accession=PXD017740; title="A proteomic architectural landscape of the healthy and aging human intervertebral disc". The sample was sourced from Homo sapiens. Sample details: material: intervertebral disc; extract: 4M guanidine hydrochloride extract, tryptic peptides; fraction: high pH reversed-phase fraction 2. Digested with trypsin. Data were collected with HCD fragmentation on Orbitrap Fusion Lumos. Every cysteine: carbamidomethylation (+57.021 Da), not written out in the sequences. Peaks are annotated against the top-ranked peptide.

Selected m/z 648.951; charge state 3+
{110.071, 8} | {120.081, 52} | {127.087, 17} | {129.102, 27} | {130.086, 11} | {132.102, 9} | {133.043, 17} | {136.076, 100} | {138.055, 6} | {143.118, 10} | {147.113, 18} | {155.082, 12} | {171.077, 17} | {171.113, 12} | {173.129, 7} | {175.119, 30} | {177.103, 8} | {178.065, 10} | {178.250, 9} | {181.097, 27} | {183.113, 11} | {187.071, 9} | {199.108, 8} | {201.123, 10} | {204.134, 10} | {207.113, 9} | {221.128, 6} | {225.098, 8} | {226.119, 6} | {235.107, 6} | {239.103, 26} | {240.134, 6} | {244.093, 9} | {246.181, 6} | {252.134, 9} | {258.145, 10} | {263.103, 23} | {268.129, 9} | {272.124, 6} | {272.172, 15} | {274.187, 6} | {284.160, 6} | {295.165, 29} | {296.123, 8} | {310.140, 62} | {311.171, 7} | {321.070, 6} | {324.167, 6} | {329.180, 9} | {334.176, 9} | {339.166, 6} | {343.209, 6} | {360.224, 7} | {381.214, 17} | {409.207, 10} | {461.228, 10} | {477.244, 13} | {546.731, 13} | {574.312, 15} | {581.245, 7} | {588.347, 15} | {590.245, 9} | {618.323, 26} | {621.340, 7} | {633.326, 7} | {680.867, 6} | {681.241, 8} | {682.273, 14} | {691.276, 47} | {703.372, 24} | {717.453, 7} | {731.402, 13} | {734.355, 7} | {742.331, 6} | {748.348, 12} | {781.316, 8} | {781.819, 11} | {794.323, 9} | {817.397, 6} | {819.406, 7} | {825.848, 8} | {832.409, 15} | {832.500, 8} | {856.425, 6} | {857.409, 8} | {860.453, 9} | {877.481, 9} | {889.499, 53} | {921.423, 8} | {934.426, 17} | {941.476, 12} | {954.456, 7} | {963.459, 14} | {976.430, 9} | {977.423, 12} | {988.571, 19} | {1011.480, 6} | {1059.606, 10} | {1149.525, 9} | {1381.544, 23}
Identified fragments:
- 132.102: y1
- 295.165: y2
- 225.098: b2
- 324.167: b3
- 461.228: b4
- 574.312: b5
- 817.397: b7
- 409.207: b7²⁺
- 977.423: b8
- 546.731: b9²⁺
- 590.245: b10²⁺
- 1381.544: b12
- 691.276: b12²⁺
- 825.848: b15²⁺
- 748.348: y7-H2O
- 581.245: b10-H2O²⁺
- 682.273: b12-H2O²⁺
- 781.316: b14-H2O²⁺
- 781.819: b14-NH3²⁺
- 110.071: immonium H
- 133.043: immonium C(cam)
- 136.076: immonium Y
ID: SHVHIENCDSSDPTAYL
ID confidence: 0.99
Modifications: only the fixed ones; Molecular formula: C81H121N23O31S; Calculated monoisotopic mass: 1943.8320 Da; Bonds covered: 11 of 16; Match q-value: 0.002; From protein: Leukocyte cell-derived chemotaxin-2 (LECT2, O14960); Protein positions: 135-151; Precursor neutral mass: 1943.831 Da; Cleavage: one end was not made by the enzyme; Order not shown by the fragments: S1-H2, E6-N7, S11-D12, P13-A15